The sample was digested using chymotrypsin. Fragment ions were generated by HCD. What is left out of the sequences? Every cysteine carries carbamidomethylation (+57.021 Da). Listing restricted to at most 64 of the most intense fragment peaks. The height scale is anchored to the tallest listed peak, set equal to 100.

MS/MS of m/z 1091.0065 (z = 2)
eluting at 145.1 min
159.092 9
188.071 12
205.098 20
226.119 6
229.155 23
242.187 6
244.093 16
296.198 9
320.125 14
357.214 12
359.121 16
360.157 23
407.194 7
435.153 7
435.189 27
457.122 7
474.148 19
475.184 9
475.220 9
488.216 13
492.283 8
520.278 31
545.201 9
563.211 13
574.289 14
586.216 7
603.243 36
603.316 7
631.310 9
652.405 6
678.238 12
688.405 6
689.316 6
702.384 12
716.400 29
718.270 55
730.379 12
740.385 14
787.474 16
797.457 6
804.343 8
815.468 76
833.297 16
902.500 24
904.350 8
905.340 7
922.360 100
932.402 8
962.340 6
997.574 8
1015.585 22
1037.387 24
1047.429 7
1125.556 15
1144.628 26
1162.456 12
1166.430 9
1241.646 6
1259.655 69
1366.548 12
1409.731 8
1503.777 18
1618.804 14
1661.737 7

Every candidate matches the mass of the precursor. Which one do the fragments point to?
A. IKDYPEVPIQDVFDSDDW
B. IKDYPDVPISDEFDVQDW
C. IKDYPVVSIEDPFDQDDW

C
The b and y ion matches total 7 for A, 6 for B and 21 for C.

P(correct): 99%
What each peak is: y1 at 205.098; y2 at 320.125; y3 at 435.153; y4 at 563.211; y5 at 678.238; y7 at 922.360; y8 at 1037.387; y9 at 1166.430; y11 at 1366.548; y14 at 1661.737; b2 at 242.187; b3 at 357.214; b4 at 520.278; b6 at 716.400; b7 at 815.468; b8 at 902.500; b9 at 1015.585; b10 at 1144.628; b11 at 1259.655; b13 at 1503.777; b14 at 1618.804; y4-H2O at 545.201; y7-H2O at 904.350; y7-NH3 at 905.340; b7-H2O at 797.457; b9-H2O at 997.574; b11-H2O at 1241.646; a4 at 492.283; a6 at 688.405; a7 at 787.474; internal DQ at 244.093; internal PVV at 296.198; internal DQD at 359.121; internal DPF at 360.157; internal KDY at 407.194; internal DQDD at 474.148; internal DPFD at 475.184; internal DYPV at 475.220; internal PFDQ at 488.216; internal PFDQD at 603.243; internal PFDQDD at 718.270; immonium W at 159.092